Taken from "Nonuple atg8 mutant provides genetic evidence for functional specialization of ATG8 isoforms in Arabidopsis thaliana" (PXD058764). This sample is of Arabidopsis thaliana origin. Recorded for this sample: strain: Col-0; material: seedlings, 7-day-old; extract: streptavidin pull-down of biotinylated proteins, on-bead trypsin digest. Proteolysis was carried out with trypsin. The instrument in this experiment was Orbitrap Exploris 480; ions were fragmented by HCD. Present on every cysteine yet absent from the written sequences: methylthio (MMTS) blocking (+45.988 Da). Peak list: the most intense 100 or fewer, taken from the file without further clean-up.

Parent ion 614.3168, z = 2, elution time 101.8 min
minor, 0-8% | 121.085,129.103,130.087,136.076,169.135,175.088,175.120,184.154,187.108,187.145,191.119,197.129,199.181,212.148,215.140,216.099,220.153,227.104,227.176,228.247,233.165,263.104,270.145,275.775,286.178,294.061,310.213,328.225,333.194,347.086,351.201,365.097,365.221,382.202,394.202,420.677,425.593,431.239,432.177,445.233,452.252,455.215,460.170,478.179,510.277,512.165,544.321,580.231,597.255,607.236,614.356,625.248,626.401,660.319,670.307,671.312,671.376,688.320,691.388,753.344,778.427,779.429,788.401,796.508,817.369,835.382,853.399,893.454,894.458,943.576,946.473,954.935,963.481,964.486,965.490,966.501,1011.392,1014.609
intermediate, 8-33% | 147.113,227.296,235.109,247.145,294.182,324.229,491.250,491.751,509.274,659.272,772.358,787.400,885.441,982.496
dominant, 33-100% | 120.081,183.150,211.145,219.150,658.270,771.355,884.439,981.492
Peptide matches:
- FVPILCGSAFK 0.99
Formula: C58H90N12O13S2 | Calculated mass: 1226.6192 Da | Bond coverage: 9 of 10 | Precursor neutral mass: 1226.619 Da | Residues the ladder does not order: F1-V2
Peak assignments:
- y1, 147.113
- y2, 294.182
- y3, 365.221
- y4, 452.252
- y5, 509.274
- y6, 658.270
- y7, 771.355
- y8, 884.439
- y9, 981.492
- y9++, 491.250
- b2, 247.145
- y1-H2O, 129.103
- y1-NH3, 130.087
- y7-H2O, 753.344
- y9-H2O, 963.481
- a2, 219.150
- VP-CO internal, 169.135
- PI-CO internal, 183.150
- VP internal, 197.129
- IL-CO internal, 199.181
- PI internal, 211.145
- GSA internal, 216.099
- IL internal, 227.176
- CGS internal, 294.061
- VPI internal, 310.213
- PIL internal, 324.229
- CGSA internal, 365.097
- imm(F), 120.081
- imm(F) iso1, 121.085
- PI-CO internal iso1, 184.154
- PI internal iso1, 212.148
- a2 iso1, 220.153
- y9++ iso1, 491.751
- y5 iso1, 510.277
- y6 iso1, 659.272
- y7 iso1, 772.358
- y8 iso1, 885.441
- y9 iso1, 982.496